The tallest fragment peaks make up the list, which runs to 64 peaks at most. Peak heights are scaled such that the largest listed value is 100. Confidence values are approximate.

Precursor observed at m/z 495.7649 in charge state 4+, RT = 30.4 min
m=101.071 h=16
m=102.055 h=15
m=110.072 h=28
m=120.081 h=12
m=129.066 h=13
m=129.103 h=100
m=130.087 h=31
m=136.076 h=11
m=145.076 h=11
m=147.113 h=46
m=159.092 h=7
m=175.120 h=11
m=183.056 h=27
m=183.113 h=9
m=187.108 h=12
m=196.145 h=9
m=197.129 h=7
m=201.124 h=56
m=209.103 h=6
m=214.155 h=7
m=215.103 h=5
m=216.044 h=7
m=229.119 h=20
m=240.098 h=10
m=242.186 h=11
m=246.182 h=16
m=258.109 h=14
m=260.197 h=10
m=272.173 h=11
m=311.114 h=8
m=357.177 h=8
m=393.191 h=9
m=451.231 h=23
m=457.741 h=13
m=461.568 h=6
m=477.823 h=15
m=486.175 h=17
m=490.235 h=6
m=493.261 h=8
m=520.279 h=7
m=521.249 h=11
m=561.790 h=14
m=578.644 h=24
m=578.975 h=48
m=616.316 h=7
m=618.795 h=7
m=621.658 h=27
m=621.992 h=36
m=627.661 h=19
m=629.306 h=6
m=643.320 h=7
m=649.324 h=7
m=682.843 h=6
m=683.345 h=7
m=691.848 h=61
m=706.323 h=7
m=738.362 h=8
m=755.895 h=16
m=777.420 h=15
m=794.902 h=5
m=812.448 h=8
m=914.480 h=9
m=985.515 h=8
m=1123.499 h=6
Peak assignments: [(147.11, "y(1)"), (260.20, "y(2)"), (520.28, "y(4)"), (649.32, "y(5)"), (777.42, "y(6)"), (914.48, "y(7)"), (457.74, "y(7)++"), (985.52, "y(8)"), (493.26, "y(8)++"), (561.79, "y(9)++"), (643.32, "y(10)++"), (691.85, "y(11)++"), (461.57, "y(11)+++"), (755.90, "y(12)++"), (627.66, "y(15)+++"), (229.12, "b(2)"), (357.18, "b(3)"), (129.10, "y(1)-H2O"), (130.09, "y(1)-NH3"), (242.19, "y(2)-H2O"), (682.84, "y(11)-H2O++"), (201.12, "a(2)"), (209.10, "internal HA"), (240.10, "internal EQ-H2O"), (258.11, "internal EQ"), (101.07, "imm. Q"), (102.06, "imm. E"), (110.07, "imm. H"), (136.08, "imm. Y"), (683.35, "y(11)-H2O++ 13C")]
Likeliest peptide: VEQLKPYHAHKEEMIK (firm, 99%)
PTMs: none | Cleavages seen: 14 of 15 | Source protein: Cytokine-like nuclear factor N-PAC (GLYR1, Q49A26) | Position in protein: 57-72 | Protein's organism: Homo sapiens | Neutral mass: 1979.030 Da | Order taken from the database: E13-M14

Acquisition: Sample source (organism): Homo sapiens. Sample conditions: material: bladder tissue; method: LC-MS/MS, Q Exactive HF. The sample was digested using trypsin. The method of fragmentation was HCD.